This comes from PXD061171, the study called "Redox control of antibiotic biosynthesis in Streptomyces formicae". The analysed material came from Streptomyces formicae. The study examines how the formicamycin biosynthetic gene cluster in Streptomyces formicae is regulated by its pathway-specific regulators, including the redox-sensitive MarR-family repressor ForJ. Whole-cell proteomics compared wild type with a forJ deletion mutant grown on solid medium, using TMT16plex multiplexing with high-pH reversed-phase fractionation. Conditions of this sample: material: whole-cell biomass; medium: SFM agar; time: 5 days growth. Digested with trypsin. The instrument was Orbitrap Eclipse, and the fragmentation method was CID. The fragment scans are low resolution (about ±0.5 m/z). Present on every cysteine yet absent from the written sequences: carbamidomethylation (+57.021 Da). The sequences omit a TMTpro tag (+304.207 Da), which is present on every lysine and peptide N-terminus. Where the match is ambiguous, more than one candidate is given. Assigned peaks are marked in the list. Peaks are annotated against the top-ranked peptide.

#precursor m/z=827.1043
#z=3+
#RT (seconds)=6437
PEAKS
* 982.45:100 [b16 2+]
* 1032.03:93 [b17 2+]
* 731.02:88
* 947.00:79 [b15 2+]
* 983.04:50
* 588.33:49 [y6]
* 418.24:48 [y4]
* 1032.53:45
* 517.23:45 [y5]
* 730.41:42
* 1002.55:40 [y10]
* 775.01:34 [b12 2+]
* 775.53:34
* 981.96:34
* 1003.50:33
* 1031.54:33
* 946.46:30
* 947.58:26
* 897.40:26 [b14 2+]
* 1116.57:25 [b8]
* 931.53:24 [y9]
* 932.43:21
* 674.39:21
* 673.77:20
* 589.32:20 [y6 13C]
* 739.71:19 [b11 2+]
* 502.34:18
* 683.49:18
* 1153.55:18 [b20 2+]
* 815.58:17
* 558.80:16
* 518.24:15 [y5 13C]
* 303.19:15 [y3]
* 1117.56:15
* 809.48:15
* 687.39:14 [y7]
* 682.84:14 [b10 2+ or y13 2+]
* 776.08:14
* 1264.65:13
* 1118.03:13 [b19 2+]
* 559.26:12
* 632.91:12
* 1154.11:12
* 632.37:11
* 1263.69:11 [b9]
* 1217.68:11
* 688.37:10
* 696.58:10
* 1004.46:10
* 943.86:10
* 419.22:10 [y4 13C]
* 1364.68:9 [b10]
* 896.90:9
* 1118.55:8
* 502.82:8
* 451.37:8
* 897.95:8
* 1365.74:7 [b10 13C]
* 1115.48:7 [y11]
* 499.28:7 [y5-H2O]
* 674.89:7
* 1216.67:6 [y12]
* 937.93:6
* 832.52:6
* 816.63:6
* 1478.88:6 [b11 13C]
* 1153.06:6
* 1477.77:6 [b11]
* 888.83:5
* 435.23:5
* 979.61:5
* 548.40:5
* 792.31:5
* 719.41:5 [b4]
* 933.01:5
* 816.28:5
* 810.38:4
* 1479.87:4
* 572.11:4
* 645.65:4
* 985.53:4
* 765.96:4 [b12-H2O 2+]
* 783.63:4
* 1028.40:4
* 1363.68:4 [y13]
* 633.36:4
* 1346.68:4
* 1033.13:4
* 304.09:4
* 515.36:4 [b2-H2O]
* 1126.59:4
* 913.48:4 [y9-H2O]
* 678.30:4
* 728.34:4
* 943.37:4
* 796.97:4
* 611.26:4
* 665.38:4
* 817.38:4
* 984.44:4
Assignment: EVADLNGLFTLADEVAVDGAR
Estimated confidence: very high
Mods: only the fixed ones | Calculated monoisotopic mass: 2478.2927 Da | Precursor mass error: -0.6 ppm | Matched intensity: 47% | Protein match: glucarate dehydratase (KY5_2660c, A0A291Q806) | Residues: 74-94 | Taxon: Streptomyces formicae | Precursor neutral mass: 2478.291 Da | Stretches of unproven order: E1-D4, L5-L8, D13-E14